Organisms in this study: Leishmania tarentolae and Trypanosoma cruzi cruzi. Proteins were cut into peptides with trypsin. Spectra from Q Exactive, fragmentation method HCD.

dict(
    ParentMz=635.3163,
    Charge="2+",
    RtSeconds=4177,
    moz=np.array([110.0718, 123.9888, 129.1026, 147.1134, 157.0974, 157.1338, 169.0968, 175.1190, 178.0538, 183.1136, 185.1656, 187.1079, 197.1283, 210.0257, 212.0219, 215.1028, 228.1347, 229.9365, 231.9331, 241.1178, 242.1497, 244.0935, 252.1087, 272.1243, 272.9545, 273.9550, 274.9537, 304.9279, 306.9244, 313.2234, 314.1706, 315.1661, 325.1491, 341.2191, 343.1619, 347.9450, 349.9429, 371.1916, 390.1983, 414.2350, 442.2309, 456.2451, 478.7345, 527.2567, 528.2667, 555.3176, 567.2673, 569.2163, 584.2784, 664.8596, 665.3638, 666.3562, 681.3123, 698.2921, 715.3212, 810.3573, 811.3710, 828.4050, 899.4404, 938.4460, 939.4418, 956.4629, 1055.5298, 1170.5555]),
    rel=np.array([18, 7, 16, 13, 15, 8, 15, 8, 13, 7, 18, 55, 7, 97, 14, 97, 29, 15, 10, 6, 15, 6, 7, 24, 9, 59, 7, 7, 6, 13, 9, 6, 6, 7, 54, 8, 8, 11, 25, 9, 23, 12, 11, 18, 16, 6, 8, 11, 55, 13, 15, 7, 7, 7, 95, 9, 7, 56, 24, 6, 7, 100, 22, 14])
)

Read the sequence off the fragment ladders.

The precursor at m/z 635.3163, charge 2+, has a neutral mass of 1268.618 Da.

Reading from the C-terminal end, the y series starts at water plus a proton (19.018):
y1 147.1134: +128.0956 = K
y3 390.1983: +243.0849 = a gap that fits D + Q, or E + N, or G + W (order open)
y4 527.2567: +137.0584 = H
y5 584.2784: +57.0217 = G
y6 715.3212: +131.0428 = M
y7 828.4050: +113.0838 = L/I
y8 899.4404: +71.0354 = A
y9 956.4629: +57.0225 = G
y10 1055.5298: +99.0669 = V
y11 1170.5555: +115.0257 = D
MH+ minus the last y ion: 99.07 = V

b series, N-terminal residue first, counted from a proton (1.007):
b2 215.1028: +214.0955 = a gap that fits D + V (order open)
b3 314.1706: +99.0678 = V
b4 371.1916: +57.0210 = G
b5 442.2309: +71.0393 = A
b6 555.3176: +113.0867 = L/I

These singly charged ions give only part of the sequence: VDVGALMGH(243.0849 Da)K. Any L could be I.

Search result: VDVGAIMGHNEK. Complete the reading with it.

Gap 243.0849 -> NE (243.086)
The peptide's calculated mass is 1268.618 Da.

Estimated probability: 99%
Fragment ions: 956.4629 y9, 215.1028 b2, 715.3212 y6, 828.4050 y7, 187.1079 a2, 584.2784 y5, 343.1619 internal DVGA, 228.1347 internal VGA, 390.1983 y3, 899.4404 y8, 272.1243 internal DVG, 442.2309 b5, 1055.5298 y10, 110.0718 imm(H), 527.2567 y4, 129.1026 y1-H2O, 528.2667 y10++, 242.1497 internal GAI, 157.0974 internal VG, 1170.5555 y11, 147.1134 y1, 478.7345 y9++, 371.1916 b4, 314.1706 b3, 414.2350 a5, 698.2921 y6-NH3, 341.2191 internal VGAI, 811.3710 y7-NH3, 939.4418 y9-NH3, 252.1087 internal HN, 555.3176 b6, 938.4460 y9-H2O, 244.0935 internal NE